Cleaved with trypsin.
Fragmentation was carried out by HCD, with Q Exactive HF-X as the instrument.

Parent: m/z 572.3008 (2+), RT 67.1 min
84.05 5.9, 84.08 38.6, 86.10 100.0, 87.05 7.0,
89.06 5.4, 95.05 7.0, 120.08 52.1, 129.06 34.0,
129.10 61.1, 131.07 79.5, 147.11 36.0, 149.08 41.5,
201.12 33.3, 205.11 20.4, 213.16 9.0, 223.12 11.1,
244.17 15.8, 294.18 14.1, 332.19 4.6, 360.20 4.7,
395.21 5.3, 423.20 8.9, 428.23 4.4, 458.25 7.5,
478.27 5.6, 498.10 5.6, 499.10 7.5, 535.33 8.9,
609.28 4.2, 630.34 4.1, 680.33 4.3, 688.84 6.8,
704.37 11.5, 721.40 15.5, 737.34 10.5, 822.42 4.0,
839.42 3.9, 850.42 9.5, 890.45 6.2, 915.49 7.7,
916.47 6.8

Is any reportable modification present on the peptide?
Modifications to report: none.

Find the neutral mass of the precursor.
The value is 1142.587 Da, the product of (m/z − 1.00728) and 2.

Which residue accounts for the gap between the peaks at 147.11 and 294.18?
Peak-to-peak difference 147.07; matches phenylalanine (F), residue mass 147.07.

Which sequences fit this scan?
1) DLGHWAGLFK: 0.99

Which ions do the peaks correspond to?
{"84.08": "imm. K-NH3", "86.10": "imm. L/I", "120.08": "imm. F", "129.10": "y(1)-H2O", "147.11": "y(1)", "201.12": "a(2)", "294.18": "y(2)", "395.21": "a(4)", "423.20": "b(4)", "458.25": "y(8) 2+", "535.33": "y(5)", "609.28": "b(5)", "721.40": "y(6)", "737.34": "b(7)", "850.42": "b(8)", "915.49": "y(8)"}

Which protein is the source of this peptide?
Small ribosomal subunit protein eS12 (RPS12, O97249), residues 92 to 101.

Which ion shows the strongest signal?
The identity of the m/z 86.10 peak is imm. L/I: the immonium ion of leucine or isoleucine.

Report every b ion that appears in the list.
b4, b5, b7 and b8.

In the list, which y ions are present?
y1, y2, y5, y6 and y8.